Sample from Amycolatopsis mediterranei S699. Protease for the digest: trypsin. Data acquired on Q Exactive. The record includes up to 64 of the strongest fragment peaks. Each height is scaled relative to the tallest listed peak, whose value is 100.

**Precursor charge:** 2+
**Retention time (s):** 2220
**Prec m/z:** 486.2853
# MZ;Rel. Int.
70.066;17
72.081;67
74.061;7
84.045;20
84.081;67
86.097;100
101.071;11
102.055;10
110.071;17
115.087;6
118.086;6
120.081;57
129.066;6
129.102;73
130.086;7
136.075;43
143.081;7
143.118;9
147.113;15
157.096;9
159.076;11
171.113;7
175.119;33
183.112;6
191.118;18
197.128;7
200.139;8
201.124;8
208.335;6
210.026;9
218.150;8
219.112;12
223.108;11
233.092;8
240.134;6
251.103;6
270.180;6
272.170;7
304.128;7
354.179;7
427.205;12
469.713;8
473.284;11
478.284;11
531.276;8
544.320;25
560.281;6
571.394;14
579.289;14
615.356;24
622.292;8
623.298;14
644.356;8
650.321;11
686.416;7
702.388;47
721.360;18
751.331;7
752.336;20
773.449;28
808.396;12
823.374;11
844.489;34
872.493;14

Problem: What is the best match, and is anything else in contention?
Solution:
1. VGLSAAAVQR - 0.99

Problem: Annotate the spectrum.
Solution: y1 175.119, y4 473.284, y5 544.320, y6 615.356, y7 702.388, y9 872.493, b2 157.096, b3 270.180, a2 129.102, imm(V) 72.081, imm(Q-NH3) 84.045, imm(L/I) 86.097, imm(Q) 101.071
Likely interfering peptide: KASDALIVR, 2+, precursor 486.80. Ions: b2 200.139, y5 571.394, y6 686.416, y7 773.449, y8 844.489